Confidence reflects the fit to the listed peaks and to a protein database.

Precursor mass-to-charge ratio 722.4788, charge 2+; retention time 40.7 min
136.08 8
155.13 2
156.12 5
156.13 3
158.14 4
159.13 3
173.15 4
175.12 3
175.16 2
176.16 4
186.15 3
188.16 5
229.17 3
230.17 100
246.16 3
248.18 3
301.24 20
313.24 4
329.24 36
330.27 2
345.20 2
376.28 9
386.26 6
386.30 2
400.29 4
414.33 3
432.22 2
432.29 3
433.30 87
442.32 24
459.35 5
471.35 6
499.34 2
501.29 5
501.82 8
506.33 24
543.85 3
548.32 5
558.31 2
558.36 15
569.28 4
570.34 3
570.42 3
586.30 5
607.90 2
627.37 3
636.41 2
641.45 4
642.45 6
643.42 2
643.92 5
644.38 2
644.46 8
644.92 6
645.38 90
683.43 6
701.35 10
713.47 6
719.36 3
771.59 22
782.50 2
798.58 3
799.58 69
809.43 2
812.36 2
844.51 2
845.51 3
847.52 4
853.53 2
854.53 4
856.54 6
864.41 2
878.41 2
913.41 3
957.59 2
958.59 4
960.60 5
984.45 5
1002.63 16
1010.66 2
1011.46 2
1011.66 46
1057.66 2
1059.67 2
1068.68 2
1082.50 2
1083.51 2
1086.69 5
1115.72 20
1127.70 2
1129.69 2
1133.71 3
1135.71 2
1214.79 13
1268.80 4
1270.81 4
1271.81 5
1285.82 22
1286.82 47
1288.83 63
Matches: {"(tmt)-VLK(tmt)PDGK(tmt)": "98%"}
Chemical formula: C58[13C]12H121N12[15N]3O16 | Monoisotopic mass: 1442.9429 Da | Bond coverage: 6 of 6 | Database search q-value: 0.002
Ions assigned:
ion	m/z
intact tag	230.17
a1	301.24
b1	329.24
y1	376.28
a2	414.33
y2	433.30
b2	442.32
internal LK(tmt)	471.35
y5++	501.82
b5++	506.33
y3	548.32
y6++	558.36
internal K(tmt)PD	570.34
y4-H2O	627.37
y4	645.38
internal LK(tmt)PD	683.43
precursor-H2O++	713.47
a3	771.59
b3	799.58
y5	1002.63
b5	1011.66
b6	1068.68
y6	1115.72

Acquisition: Species: Drosophila melanogaster. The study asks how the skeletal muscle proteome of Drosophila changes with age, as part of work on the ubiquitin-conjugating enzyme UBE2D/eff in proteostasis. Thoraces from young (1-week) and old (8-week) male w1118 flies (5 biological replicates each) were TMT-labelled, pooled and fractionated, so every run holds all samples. Digestion: trypsin. Data were collected with HCD fragmentation on Orbitrap Fusion.